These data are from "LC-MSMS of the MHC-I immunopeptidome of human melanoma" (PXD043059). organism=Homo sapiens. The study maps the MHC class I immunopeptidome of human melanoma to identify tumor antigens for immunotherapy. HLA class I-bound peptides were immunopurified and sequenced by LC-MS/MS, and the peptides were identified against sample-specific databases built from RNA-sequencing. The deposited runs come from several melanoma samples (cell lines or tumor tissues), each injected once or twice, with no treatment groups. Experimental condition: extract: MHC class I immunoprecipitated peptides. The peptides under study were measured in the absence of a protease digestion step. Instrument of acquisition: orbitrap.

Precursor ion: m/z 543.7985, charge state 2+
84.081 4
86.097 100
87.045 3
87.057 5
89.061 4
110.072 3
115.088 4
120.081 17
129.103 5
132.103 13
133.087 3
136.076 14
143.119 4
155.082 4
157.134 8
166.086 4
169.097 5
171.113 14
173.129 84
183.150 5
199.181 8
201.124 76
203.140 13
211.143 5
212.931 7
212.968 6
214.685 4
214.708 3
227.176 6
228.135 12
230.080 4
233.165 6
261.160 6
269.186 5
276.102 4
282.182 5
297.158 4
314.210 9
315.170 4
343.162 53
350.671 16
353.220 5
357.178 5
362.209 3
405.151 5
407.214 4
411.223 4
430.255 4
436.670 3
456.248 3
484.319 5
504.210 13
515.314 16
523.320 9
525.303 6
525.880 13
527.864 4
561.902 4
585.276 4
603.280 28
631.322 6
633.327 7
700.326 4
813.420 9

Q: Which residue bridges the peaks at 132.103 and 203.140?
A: The step is 71.037; alanine (A) has residue mass 71.037 and matches it.

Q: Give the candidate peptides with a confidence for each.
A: VM[+15.9949]QEVPLAAL
Confidence in the match: secure, 98%

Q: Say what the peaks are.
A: y1 132.103, y2 203.140, y5 484.319, b4 504.210, b5 603.280, b6 700.326, b7 813.420, b5-H2O 585.276, internal PLA 282.182, internal PLAA 353.220, internal QEV 357.178, immonium L/I 86.097

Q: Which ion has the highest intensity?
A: The ion observed at m/z 86.097 is immonium L/I. It represents the immonium ion of leucine or isoleucine.

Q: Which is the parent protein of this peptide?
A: Hydroxymethylglutaryl-CoA lyase, mitochondrial (HMGCL, P35914), residues 221 to 230.